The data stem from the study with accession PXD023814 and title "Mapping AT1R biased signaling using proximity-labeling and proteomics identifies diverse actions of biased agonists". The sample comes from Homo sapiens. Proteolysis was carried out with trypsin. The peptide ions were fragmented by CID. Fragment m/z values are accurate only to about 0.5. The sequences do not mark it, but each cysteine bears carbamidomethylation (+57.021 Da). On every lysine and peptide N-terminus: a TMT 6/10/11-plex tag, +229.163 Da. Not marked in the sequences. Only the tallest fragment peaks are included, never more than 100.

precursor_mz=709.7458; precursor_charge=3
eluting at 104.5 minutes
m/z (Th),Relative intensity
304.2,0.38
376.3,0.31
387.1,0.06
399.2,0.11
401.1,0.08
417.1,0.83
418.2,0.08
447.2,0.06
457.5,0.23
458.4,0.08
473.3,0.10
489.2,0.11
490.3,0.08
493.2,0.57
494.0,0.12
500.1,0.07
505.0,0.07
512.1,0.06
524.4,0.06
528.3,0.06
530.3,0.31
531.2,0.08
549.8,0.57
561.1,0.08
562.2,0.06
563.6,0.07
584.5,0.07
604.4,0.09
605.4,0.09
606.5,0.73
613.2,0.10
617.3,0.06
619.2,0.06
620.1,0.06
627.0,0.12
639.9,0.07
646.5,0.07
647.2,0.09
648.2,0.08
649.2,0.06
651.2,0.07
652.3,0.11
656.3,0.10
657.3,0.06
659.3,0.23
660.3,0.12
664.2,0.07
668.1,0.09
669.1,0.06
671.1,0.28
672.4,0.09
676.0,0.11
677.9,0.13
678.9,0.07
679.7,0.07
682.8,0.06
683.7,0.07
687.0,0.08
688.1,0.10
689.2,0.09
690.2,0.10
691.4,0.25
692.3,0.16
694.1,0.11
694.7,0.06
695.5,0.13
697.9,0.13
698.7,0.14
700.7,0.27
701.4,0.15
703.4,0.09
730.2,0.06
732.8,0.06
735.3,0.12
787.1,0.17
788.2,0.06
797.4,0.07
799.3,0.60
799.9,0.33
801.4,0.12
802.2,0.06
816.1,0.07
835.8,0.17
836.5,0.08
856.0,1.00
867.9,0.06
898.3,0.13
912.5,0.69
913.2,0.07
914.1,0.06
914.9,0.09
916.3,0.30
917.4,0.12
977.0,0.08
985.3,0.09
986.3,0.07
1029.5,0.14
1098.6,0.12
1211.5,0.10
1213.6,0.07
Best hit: TSQAALLALLEQELIER
Match confidence: 0.99
Next best: n/a
Theoretical neutral mass: 2126.2150 Da; Explained intensity: 49%; Backbone bonds with an ion: 12 of 16; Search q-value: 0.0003; Measured neutral mass: 2126.216 Da
Marked peaks: y(2) = 304.2, y(3) = 417.1, y(4) = 530.3, y(5) = 659.3, y(7) = 916.3, y(8) = 1029.5, y(10) = 1213.6, b(4) = 617.3, b(6) = 801.4, b(8)++ = 493.2, b(9) = 1098.6, b(9)++ = 549.8, b(10)++ = 606.5, b(11)++ = 671.1, b(13)++ = 799.3, b(15)++ = 912.5, b(16)++ = 977.0, b(3)-H2O = 528.3, b(14)++ or y(15)++ = 856.0, y(4) isotope = 531.2, y(5) isotope = 660.3, y(7) isotope = 917.4